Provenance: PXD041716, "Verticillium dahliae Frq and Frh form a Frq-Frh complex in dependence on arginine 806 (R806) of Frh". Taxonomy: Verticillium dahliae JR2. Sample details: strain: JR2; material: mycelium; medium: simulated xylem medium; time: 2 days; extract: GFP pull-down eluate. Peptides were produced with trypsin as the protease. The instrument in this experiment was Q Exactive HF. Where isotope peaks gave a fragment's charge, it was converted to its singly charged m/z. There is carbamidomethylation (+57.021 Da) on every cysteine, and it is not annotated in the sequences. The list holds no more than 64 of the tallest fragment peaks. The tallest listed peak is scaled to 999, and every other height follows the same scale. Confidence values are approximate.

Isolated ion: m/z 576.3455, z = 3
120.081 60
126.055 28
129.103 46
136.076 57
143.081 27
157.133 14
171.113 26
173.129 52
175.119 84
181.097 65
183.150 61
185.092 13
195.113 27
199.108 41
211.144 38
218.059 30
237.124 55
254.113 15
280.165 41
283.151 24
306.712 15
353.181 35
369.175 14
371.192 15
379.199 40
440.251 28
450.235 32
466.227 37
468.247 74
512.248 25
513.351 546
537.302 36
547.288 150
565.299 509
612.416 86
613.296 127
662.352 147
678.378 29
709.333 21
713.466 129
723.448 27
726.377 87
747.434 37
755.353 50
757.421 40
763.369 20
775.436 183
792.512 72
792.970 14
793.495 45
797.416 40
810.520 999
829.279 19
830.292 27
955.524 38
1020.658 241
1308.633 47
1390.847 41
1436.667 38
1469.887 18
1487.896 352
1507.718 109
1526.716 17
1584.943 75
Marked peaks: 175.119 y1 +R; 513.351 y4 +PLK; 612.416 y5 +V; 306.712 y5(2+); 713.466 y6 +T; 810.520 y7 +P; 1020.658 y9 +PL; 1390.847 y13; 1487.896 y14 +P; 1584.943 y15 +P; 792.970 y15(2+); 143.081 b2 +AA; 792.512 y7-H2O; 793.495 y7-NH3; 1469.887 y14-H2O; 171.113 internal-PT-CO; 181.097 internal-PT-H2O; 183.150 internal-PL-CO; 185.092 internal-PS; 195.113 internal-PP; 199.108 internal-PT; 211.144 internal-PL; 369.175 internal-PPSS; 371.192 internal-PSSV; 379.199 internal-PPPS; 466.227 internal-PPPSS; 468.247 internal-PPSSV; 565.299 internal-PPPSSV
Best hit: AAPPPSSVPLPTVPLKR (99%)
PTMs: none
Elemental formula: C80H135N21O21
Theoretical neutral mass: 1726.0141 Da
Intensity explained: 67%
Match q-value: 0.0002
Cleavage: one end was not made by the enzyme